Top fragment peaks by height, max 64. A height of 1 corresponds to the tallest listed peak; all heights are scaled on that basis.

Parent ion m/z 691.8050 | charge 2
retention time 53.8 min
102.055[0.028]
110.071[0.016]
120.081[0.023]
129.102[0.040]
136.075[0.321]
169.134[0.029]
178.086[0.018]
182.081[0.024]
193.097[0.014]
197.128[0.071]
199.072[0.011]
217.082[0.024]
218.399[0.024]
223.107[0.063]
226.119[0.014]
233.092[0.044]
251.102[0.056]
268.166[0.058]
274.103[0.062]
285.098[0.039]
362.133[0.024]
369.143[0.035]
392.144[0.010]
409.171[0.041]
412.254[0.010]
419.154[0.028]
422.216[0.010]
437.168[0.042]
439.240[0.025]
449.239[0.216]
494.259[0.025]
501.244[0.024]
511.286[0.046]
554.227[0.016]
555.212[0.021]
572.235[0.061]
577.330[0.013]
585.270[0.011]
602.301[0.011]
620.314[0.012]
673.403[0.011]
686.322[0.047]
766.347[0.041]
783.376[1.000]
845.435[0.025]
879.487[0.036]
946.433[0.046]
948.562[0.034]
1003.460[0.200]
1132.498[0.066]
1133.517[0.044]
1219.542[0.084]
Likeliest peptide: YSEGYPGQRYY
Probability correct: 0.99
PTMs: none | Formula: C64H83N15O20 | Theoretical neutral mass: 1381.5939 Da | Mass error: +1.1 ppm | From protein: Serine hydroxymethyltransferase, cytosolic (SHMT1, P34896) | Residues: 73-83 | Organism: Homo sapiens | Order not fixed by the main ion series: G7-Q8, R9-Y10
Assigned peaks:
* 102.055 = imm E
* 136.075 = imm Y
* 182.081 = y(1)
* 199.072 = internal-SE-H2O
* 217.082 = internal-SE
* 223.107 = a(2)
* 233.092 = b(2)-H2O
* 251.102 = b(2)
* 274.103 = internal-SEG
* 362.133 = b(3)-H2O
* 409.171 = a(4)
* 419.154 = b(4)-H2O
* 437.168 = b(4)
* 439.240 = internal-PGQR
* 501.244 = y(3)
* 602.301 = internal-PGQRY
* 686.322 = y(5)
* 766.347 = y(6)-NH3
* 783.376 = y(6)
* 946.433 = y(7)
* 1003.460 = y(8)
* 1132.498 = y(9)
* 1219.542 = y(10)

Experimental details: Organism(s): Homo sapiens. Experimental condition: extract: MHC class I immunoprecipitated peptides. Take into account that no protease digestion was applied to these peptides. Instrument of acquisition: orbitrap.